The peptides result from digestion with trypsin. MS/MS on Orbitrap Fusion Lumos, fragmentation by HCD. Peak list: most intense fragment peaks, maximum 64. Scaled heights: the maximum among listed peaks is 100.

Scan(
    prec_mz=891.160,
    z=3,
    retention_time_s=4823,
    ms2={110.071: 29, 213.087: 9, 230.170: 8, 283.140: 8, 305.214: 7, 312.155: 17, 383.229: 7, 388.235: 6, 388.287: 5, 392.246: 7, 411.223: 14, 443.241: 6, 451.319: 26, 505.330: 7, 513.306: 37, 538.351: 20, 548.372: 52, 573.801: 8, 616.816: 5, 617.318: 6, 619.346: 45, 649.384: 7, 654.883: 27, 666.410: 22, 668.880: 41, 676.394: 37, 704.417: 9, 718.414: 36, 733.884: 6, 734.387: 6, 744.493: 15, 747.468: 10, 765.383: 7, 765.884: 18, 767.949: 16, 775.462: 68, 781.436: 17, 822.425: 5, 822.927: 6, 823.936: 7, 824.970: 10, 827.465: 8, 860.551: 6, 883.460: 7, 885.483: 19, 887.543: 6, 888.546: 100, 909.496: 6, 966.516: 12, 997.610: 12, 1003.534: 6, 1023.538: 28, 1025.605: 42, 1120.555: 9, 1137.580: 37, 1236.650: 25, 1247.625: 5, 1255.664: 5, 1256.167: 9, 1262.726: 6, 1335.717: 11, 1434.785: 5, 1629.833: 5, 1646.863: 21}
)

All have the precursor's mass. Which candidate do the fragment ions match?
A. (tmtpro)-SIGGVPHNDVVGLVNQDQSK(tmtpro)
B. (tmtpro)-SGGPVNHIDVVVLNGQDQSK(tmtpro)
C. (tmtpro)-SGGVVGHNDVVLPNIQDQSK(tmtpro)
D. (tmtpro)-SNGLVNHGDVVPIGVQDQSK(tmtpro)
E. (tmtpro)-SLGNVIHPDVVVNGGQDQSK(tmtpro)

Option E: (tmtpro)-SLGNVIHPDVVVNGGQDQSK(tmtpro). b and y ions matched in the spectrum: 10 for A, 8 for B, 8 for C, 9 for D and 26 for E.

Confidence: 0.99
Fragment ions: 451.319 -> y1; 538.351 -> y2; 666.410 -> y3; 781.436 -> y4; 909.496 -> y5; 966.516 -> y6; 1023.538 -> y7; 1137.580 -> y8; 1236.650 -> y9; 1335.717 -> y10; 1434.785 -> y11; 1646.863 -> y13; 823.936 -> y13++; 392.246 -> b1; 505.330 -> b2; 676.394 -> b4; 775.462 -> b5; 888.546 -> b6; 1025.605 -> b7; 513.306 -> b7++; 619.346 -> b9++; 668.880 -> b10++; 718.414 -> b11++; 767.949 -> b12++; 824.970 -> b13++; 1003.534 -> b17++; 649.384 -> y3-NH3; 1120.555 -> y8-NH3; 1629.833 -> y13-NH3; 883.460 -> y14-H2O++; 747.468 -> a5; 860.551 -> a6; 997.610 -> a7; 885.483 -> parent-NH3+++; 213.087 -> int PD; 312.155 -> int PDV; 411.223 -> int PDVV; 110.071 -> H immonium; 305.214 -> whole tag